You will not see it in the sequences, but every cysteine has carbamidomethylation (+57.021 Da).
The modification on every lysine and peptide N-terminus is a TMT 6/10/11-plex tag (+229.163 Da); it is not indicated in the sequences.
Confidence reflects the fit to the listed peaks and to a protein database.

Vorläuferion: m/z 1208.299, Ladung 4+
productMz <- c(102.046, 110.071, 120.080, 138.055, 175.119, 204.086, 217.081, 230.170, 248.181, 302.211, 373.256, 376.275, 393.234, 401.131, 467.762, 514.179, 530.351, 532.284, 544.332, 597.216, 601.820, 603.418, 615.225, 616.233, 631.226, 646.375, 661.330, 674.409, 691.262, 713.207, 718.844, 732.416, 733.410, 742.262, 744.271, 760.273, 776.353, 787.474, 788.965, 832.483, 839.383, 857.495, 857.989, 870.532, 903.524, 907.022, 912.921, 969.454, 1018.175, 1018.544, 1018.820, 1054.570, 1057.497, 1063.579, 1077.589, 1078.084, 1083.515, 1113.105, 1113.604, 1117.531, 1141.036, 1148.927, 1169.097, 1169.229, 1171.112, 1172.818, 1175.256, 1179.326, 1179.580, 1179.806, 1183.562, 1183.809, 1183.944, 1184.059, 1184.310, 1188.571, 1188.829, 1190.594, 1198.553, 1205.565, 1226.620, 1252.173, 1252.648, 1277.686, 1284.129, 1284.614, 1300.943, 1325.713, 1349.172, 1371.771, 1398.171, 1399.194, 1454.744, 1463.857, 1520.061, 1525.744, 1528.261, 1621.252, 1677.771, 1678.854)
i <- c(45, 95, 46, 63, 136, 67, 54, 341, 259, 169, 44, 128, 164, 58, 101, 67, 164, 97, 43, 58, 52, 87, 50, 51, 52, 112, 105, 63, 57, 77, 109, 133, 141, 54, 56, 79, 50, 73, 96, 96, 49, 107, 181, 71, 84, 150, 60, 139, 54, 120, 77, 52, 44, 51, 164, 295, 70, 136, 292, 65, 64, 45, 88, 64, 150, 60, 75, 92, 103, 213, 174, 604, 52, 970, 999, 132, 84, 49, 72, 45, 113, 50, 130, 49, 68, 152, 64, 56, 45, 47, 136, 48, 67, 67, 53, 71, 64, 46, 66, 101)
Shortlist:
* YGPVSVADTTGSGAADAKDDDDIDLFGS(+79.97)DDEEESEDAKR, 0.99
Modified residues: phosphorylation on S28
Formula: C190[13C]12H313N47[15N]3O84P
Share of listed intensity explained: 50%
Bonds covered: 21 of 38
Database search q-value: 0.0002
Measured neutral mass: 4829.167 Da
Labelled peaks:
  120.080 F immonium
  175.119 y1
  230.170 cleaved tag
  302.211 y3²⁺
  393.234 b1
  467.762 y6²⁺
  532.284 y7²⁺
  544.332 internal DAK
  603.418 y3
  646.375 b4
  661.330 y9²⁺
  718.844 y10²⁺
  733.410 b5
  776.353 y11²⁺
  832.483 b6
  839.383 y13-H3PO4²⁺
  903.524 b7
  912.921 y14-H3PO4²⁺
  969.454 y15-H3PO4²⁺
  1018.544 b8
  1063.579 y7
  1083.515 y17-H3PO4²⁺
  1141.036 y18-H3PO4²⁺
  1169.097 b20²⁺
  1183.809 precursor-H3PO4⁴⁺
  1184.059 precursor-H3PO4⁴⁺ isotope
  1184.310 precursor-H3PO4⁴⁺ 2nd isotope
  1198.553 y19-H3PO4²⁺
  1226.620 b21²⁺
  1277.686 b11
  1284.129 b22²⁺
  1398.171 b24²⁺
  1454.744 b25²⁺
  1528.261 b26²⁺
  1677.771 y13-H3PO4
  1678.854 b16

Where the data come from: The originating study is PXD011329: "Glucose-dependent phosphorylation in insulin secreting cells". Organism: Rattus norvegicus. Experimental condition: strain: INS-1E; material: cell lysate; medium: Krebs-Ringer bicarbonate HEPES buffer; extract: TiO2 phosphopeptide-enriched; multiplexed conditions: high glucose 16.7 mM and low glucose 2.5 mM at 5, 30 and 60 min. Digestion of the proteins employed trypsin. MS used: LTQ Orbitrap Elite.